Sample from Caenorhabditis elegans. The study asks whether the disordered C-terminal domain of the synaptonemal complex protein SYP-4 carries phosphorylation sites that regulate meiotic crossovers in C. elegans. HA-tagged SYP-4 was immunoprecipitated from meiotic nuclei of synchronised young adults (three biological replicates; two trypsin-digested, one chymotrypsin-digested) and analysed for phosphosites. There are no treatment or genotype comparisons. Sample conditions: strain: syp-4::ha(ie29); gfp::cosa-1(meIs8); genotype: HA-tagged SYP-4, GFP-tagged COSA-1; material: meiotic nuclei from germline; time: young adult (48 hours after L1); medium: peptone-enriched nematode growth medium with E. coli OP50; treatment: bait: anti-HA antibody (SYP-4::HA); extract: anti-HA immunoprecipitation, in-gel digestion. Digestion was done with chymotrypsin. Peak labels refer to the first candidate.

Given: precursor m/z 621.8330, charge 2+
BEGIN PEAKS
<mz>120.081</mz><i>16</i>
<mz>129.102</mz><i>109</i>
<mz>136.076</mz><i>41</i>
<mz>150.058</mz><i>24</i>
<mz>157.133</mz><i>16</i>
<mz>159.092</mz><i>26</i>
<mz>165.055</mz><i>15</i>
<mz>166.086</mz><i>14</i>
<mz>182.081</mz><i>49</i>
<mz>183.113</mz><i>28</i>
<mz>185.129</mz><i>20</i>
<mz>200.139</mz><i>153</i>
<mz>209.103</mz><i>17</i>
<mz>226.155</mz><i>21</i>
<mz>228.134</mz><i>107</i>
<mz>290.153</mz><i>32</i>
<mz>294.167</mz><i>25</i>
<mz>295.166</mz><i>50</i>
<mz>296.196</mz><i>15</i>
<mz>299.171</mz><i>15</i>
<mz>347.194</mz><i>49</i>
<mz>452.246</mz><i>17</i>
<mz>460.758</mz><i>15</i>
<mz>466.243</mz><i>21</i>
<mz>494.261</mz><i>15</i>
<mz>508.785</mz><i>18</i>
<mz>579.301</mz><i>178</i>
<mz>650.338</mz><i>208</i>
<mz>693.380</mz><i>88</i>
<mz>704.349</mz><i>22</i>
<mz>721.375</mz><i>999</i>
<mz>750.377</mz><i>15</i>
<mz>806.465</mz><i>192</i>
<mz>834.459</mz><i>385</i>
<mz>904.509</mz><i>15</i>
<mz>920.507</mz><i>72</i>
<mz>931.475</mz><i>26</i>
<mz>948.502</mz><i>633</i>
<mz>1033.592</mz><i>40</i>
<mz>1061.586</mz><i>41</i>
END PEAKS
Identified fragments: 721.38: b7 | 948.50: b9 | 834.46: b8 | 650.34: b6 | 806.47: a8 | 579.30: b5 | 200.14: int IN-CO | 228.13: int IN | 693.38: a7 | 920.51: a9 | 295.17: y2 | 182.08: y1 | 1061.59: b10 | 136.08: Imm-Y | 1033.59: a10 | 290.15: b5²⁺ | 931.48: b9-NH3 | 294.17: b2 | 704.35: b7-NH3 | 466.24: b9-NH3²⁺ | 185.13: int AI | 157.13: int AI-CO | 299.17: int AIN
Candidate: HRVADAAINIY 0.99
Modified residues: none
Molecular formula: C55H87N17O16
Precursor mass error: -0.2 ppm
Intensity explained: 89%
Backbone bonds with an ion: 7 of 10
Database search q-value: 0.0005
Protein match: Very long-chain specific acyl-CoA dehydrogenase, mitochondrial (acdh-12, Q19057)
Protein positions: 524-534
Measured neutral mass: 1241.651 Da
Specificity: one end was not made by the enzyme
Residues whose order the peaks leave open: H1-R2, V3-D5